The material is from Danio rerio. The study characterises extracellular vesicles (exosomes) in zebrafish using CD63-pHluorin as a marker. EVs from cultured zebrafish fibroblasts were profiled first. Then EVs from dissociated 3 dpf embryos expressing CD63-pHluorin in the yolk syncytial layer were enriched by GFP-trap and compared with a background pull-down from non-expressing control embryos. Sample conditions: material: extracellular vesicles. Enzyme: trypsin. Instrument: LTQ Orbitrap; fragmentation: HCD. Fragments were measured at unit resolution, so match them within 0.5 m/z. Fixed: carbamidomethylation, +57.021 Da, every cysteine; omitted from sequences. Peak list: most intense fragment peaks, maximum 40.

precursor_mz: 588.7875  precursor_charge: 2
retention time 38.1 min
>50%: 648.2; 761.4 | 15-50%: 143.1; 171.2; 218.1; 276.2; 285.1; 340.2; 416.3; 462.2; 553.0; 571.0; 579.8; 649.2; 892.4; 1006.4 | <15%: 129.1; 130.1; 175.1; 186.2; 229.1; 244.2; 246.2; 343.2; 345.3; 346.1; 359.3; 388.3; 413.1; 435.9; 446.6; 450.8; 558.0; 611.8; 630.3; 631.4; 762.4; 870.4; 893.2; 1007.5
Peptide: AVNMIGEGETR (prob. 99%)
PTMs: none; Monoisotopic mass: 1175.5605 Da; Backbone bonds with an ion: 7 of 10; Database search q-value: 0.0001; Source protein: Titin isoform X1 (ttn.2, A0AC58GHF7); Residues: 16577-16587; Protein's organism: Danio rerio
Fragment ions: {"y1": 175.1, "y2": 276.2, "y4": 462.2, "y6": 648.2, "y7": 761.4, "y8": 892.4, "y8²⁺": 446.6, "y9": 1006.4, "b2": 171.2, "b3": 285.1, "b4": 416.3, "y6-H2O": 630.3, "a2": 143.1, "parent-H2O²⁺": 579.8, "y6+i": 649.2, "y7+i": 762.4, "y8+i": 893.2, "y9+i": 1007.5}